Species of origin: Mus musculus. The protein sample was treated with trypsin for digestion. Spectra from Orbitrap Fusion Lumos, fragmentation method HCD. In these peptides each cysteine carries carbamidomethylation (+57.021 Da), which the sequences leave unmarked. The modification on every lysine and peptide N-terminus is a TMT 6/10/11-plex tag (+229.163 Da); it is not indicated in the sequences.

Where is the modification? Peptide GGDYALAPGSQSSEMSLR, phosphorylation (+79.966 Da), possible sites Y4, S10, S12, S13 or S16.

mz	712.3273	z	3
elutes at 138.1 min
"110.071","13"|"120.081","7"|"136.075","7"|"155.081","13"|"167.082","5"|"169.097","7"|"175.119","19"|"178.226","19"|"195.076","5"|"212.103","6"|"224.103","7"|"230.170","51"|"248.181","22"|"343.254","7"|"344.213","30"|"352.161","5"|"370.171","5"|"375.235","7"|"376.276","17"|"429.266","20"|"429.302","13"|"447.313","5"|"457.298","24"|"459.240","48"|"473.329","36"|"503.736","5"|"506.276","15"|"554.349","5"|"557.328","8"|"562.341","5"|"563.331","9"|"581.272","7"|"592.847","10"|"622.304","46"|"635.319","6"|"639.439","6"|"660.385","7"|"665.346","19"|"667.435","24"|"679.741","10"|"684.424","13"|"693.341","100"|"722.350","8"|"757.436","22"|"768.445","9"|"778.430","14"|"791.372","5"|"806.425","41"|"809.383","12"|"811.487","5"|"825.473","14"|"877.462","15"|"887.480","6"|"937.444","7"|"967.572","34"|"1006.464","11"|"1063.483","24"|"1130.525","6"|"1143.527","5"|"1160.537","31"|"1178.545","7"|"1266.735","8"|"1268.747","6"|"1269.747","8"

Ion evidence (y7 at 809.383 and y8 at 937.444) fits S10, not S12. Putting the modification on S10 matches y6 at 722.350, y7 at 809.383 and y8 at 937.444; putting it on S13 does not. It is S10, and not Y4, that fits b4 at 622.304, b5 at 693.341 and b6 at 806.425. The peptide is GGDYALAPGS(+79.97)QSSEMSLR, with the modification on S10.

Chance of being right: 0.98
Peak identities:
136.075: immonium Y
155.081: internal PG
169.097: internal AP
175.119: y1
230.170: intact tag
344.213: b2
375.235: y3
459.240: b3
503.736: y9-H3PO4++
506.276: y4
622.304: b4
635.319: y5
665.346: a5
693.341: b5
722.350: y6
778.430: a6
791.372: y7-H2O
806.425: b6
809.383: y7
877.462: b7
937.444: y8
1006.464: y9-H3PO4
1063.483: y10-H3PO4
1160.537: y11-H3PO4